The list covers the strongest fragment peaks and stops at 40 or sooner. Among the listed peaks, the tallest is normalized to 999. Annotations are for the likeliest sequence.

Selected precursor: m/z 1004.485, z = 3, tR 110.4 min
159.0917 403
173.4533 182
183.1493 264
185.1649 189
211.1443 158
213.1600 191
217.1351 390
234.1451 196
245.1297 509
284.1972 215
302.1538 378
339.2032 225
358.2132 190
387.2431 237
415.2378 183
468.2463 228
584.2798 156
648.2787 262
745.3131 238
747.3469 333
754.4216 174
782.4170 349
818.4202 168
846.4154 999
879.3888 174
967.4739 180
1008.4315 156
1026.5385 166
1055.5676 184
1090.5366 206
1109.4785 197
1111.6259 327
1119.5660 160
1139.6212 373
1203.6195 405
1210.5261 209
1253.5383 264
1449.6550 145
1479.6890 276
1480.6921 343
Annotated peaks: 234.1451 -> y2, 879.3888 -> y7, 1008.4315 -> y8, 1109.4785 -> y9, 1210.5261 -> y10, 648.2787 -> b6, 747.3469 -> b7, 846.4154 -> b8, 1090.5366 -> b10, 1203.6195 -> b11, 584.2798 -> b6-CH4SO, 782.4170 -> b8-CH4SO, 1026.5385 -> b10-CH4SO, 1139.6212 -> b11-CH4SO, 818.4202 -> a8, 339.2032 -> PIQ internal, 358.2132 -> PFL internal, 468.2463 -> PIQE internal
Potential peptides:
1. RM(ox)GATDVVPFLPIQEMTTEEC(cam)NEISK	strong, 90%
Mods: oxidation on M2 and carbamidomethylation on C21
Matched intensity: 47%
Cleavages seen: 10 of 25
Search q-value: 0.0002
Protein match: glutamate formimidoyltransferase (ftcD, D5RBK0)
Protein's organism: Fusobacterium nucleatum
Observed mass: 3010.433 Da

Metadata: Organism: Fusobacterium nucleatum subsp. nucleatum ATCC 23726. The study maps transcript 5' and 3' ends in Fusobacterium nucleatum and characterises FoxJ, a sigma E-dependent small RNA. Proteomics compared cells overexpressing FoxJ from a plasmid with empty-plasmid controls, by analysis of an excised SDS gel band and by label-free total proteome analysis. Experimental condition: strain: ATCC 23726; material: cells; genome: NZ_CP028109.1. The digest was prepared with trypsin. Peptides were fragmented with HCD and the spectra were recorded on Orbitrap Fusion.